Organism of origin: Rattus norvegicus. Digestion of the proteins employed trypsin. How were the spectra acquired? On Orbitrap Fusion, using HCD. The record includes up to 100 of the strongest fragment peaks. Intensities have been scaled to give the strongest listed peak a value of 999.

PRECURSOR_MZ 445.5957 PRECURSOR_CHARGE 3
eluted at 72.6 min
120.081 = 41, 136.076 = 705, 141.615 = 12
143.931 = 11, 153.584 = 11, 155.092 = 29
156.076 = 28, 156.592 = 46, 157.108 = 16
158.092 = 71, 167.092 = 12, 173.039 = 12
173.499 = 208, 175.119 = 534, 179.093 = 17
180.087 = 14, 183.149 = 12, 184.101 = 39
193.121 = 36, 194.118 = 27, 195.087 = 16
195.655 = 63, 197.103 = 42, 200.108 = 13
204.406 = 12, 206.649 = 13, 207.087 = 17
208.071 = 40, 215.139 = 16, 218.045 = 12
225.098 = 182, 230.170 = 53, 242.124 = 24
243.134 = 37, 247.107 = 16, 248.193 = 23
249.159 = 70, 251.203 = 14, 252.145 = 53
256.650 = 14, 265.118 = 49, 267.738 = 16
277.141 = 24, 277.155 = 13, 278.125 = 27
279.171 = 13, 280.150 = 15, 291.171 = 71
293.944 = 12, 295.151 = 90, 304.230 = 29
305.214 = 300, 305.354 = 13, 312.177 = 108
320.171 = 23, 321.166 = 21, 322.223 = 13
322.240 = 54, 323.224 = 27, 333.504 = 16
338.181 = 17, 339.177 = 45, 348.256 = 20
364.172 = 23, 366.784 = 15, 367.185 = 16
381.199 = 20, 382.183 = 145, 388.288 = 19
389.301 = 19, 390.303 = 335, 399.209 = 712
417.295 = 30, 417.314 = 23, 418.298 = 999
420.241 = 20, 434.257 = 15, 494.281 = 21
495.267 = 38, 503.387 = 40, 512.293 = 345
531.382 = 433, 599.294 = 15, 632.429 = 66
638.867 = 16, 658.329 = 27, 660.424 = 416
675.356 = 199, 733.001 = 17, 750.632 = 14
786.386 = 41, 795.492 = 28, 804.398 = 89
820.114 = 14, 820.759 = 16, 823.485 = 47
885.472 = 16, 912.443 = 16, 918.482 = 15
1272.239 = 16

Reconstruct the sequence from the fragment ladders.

In neutral form, the 3+ precursor at m/z 445.5957 has a mass of 1333.765 Da.

We read the y series from the C-terminus, starting from water plus a proton (19.018):
y1 175.119: +156.101 = R
y2 312.177: +137.058 = H
y3 399.209: +87.032 = S
y4 512.293: +113.084 = L/I
y5 675.356: +163.063 = Y
y6 804.398: +129.042 = E
Last y -> MH+ (whole peptide): 530.37 = maybe L/I + L/I, after taking off the terminal +304.21

b ladder (N-terminus first), start = proton (1.007):
b1 418.298: +417.291 = L/I with the terminal +304.21
b2 531.382: +113.084 = L/I
b3 660.424: +129.042 = E
b4 823.485: +163.061 = Y

[TMTpro]-ILEYISHR, calculated mass 1333.768 Da, is the peptide that was matched. The steps do not tell L from I, so the letters chosen there are not shown by the ladders.

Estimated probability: 99%
Assigned peaks:
- 136.076: immonium Y
- 156.592: y2²⁺
- 157.108: y1-H2O
- 158.092: y1-NH3
- 175.119: y1
- 197.103: SH-CO internal
- 200.108: y3²⁺
- 207.087: SH-H2O internal
- 215.139: LE-CO internal
- 225.098: SH internal
- 243.134: LE internal
- 249.159: YI-CO internal
- 256.650: y4²⁺
- 277.155: YI internal
- 295.151: y2-NH3
- 305.214: cleaved tag
- 312.177: y2
- 338.181: y5²⁺
- 381.199: y3-H2O
- 382.183: y3-NH3
- 390.303: a1
- 399.209: y3
- 418.298: b1
- 494.281: y4-H2O
- 495.267: y4-NH3
- 503.387: a2
- 512.293: y4
- 531.382: b2
- 632.429: a3
- 658.329: y5-NH3
- 660.424: b3
- 675.356: y5
- 786.386: y6-H2O
- 795.492: a4
- 804.398: y6
- 823.485: b4